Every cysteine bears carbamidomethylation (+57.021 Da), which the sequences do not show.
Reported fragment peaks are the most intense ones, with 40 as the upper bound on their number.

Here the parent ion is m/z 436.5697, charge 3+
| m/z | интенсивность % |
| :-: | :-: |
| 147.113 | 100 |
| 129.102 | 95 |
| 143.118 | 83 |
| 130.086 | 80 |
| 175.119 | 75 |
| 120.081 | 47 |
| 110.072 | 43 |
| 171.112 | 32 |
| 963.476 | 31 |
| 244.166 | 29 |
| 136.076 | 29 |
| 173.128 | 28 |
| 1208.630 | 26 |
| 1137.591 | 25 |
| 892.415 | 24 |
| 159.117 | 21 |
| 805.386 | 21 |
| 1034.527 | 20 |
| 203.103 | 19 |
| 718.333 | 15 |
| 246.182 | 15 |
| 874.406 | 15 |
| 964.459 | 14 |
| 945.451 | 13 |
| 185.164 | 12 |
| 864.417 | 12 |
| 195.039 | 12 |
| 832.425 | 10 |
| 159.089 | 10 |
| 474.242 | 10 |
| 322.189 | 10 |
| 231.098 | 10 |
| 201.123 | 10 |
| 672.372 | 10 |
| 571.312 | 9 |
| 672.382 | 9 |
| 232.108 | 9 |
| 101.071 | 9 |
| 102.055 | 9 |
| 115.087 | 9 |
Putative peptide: VASVFRDEASVK
Est. probability: 0.90
Modified residues: none | Elemental formula: C57H94N16O19 | Precursor mass error: -0.6 ppm | Intensity explained: 48% | Protein match: Ran GTPase-activating protein 1 (Rangap1, A0A0G2K5R3) | Protein positions: 523-534 | Taxon: Rattus norvegicus | Measured neutral mass: 1306.687 Da
Fragment assignments: imm. E 102.06, imm. F 120.08, y1-H2O 129.10, y1-NH3 130.09, a2 143.12, y1 147.11, b2 171.11, y2 246.18, y10 1137.59, y11 1208.63

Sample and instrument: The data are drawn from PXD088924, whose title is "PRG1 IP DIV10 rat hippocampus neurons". Taxonomy: Rattus norvegicus. Experimental condition: material: primary hippocampal neurons, immunoprecipitate; time: 10 days in vitro. The proteins were cleaved with trypsin. MS instrument: Q Exactive HF-X. Fragment peaks have been charge-reduced to 1+ wherever their charge could be determined.